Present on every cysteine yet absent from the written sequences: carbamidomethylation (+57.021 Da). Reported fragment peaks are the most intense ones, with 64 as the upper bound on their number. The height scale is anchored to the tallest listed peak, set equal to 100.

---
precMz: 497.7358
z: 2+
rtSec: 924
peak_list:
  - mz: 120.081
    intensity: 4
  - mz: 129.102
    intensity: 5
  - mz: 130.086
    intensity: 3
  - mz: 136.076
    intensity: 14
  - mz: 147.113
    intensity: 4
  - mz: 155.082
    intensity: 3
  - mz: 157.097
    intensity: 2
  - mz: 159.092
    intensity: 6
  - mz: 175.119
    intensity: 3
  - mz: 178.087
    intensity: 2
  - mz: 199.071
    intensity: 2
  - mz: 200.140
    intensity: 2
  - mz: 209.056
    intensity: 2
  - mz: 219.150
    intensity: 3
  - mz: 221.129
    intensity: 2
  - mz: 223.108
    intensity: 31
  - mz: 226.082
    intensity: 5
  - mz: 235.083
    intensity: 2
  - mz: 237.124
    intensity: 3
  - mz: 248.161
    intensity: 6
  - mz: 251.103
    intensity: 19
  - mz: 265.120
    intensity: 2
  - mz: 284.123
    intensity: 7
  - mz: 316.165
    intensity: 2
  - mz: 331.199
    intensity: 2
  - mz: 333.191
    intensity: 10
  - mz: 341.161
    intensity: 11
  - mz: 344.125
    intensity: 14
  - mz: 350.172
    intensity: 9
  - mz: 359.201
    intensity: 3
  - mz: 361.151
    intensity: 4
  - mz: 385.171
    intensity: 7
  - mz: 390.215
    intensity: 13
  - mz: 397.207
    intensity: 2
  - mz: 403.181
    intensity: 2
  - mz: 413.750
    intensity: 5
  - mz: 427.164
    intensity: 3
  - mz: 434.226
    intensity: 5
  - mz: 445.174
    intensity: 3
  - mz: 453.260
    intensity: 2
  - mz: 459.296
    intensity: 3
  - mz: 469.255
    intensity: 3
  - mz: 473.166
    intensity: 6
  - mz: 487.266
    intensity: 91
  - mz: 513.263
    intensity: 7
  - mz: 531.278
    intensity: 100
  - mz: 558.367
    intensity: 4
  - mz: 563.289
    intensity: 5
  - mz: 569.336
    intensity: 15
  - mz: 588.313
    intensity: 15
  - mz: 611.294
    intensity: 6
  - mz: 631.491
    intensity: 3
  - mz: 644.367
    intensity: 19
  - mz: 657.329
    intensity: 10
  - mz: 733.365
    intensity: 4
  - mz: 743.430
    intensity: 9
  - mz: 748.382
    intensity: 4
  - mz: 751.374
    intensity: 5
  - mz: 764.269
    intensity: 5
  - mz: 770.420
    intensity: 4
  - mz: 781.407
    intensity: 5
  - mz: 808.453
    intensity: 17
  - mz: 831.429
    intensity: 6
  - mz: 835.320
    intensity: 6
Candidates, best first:
- ENYTPGWK (very strong)
Mods: none; Calculated monoisotopic mass: 993.4556 Da; Error: +1.5 ppm; Share of listed intensity explained: 33%; Cleavages seen: 6 of 7; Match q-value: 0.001; From protein: proline--tRNA ligase (PPAR00522_LOCUS13605, A0A7S0V630); Location: 390-397; Precursor neutral mass: 993.457 Da
Identified fragments: 129.102 y1-H2O, 130.086 y1-NH3, 136.076 Y immonium, 147.113 y1, 159.092 W immonium, 226.082 b2-H2O, 316.165 y2-NH3, 333.191 y2, 341.161 int PGW, 390.215 y3, 469.255 y4-H2O, 487.266 y4, 588.313 y5, 733.365 y6-H2O, 751.374 y6

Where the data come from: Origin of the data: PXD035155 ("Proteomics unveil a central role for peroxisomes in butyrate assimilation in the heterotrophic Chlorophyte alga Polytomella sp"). Derived from Polytomella sp. SAG 198.80. Experimental condition: strain: SAG 198.80; material: cells; medium: HAP medium with acetate (1 gC/L); time: exponential growth phase. Protein cleavage by trypsin. Analysis was carried out on Q Exactive HF.